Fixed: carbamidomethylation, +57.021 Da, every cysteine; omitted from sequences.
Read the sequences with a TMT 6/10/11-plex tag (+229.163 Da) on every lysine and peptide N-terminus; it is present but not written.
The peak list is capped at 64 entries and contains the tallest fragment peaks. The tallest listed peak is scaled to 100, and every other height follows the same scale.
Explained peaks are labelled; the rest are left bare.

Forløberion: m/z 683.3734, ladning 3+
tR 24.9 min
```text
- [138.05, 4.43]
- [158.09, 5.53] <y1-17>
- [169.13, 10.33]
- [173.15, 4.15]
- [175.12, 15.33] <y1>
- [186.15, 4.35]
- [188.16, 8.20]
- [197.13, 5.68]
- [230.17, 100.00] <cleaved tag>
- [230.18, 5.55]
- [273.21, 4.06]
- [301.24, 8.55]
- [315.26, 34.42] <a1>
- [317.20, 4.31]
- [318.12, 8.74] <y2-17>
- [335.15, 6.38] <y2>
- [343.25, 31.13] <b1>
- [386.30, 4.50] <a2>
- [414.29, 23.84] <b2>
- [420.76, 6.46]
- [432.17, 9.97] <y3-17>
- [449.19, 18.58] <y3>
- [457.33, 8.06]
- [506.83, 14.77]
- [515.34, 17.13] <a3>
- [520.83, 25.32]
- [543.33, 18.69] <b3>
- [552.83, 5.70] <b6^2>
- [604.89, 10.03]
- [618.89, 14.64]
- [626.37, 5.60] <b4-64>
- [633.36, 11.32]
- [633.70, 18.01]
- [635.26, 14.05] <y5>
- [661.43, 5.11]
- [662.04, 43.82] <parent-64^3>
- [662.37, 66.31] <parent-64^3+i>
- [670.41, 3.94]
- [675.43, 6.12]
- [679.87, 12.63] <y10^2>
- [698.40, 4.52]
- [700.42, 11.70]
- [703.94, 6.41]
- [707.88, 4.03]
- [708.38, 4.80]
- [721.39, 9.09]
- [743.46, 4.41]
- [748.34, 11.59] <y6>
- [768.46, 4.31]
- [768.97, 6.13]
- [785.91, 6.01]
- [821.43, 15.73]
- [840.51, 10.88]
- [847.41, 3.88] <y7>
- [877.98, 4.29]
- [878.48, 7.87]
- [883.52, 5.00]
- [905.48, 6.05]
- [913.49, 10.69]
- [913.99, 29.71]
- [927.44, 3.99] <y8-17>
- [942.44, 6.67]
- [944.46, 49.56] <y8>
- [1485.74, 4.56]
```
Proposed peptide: IAEM(+15.99)GKPVLGENCR (high)
Formula: C81[13C]8H152N22[15N]2O26S2
Backbone bonds with an ion: 11 of 13
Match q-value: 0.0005
Protein: Sodium/calcium exchanger 2 (Slc8a2, P48768)
Position in protein: 645-658
Taxon: Rattus norvegicus
Measured neutral mass: 2047.098 Da
Order not fixed by the main ion series: G5-K6, G10-E11

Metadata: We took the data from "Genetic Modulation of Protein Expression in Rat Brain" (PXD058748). Species of origin: Rattus norvegicus. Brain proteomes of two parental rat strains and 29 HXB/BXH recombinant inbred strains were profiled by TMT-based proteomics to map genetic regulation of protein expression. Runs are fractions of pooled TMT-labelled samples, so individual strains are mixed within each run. Experimental condition: material: whole brain. Proteolysis was carried out with trypsin. Data were collected with HCD fragmentation on Orbitrap Fusion.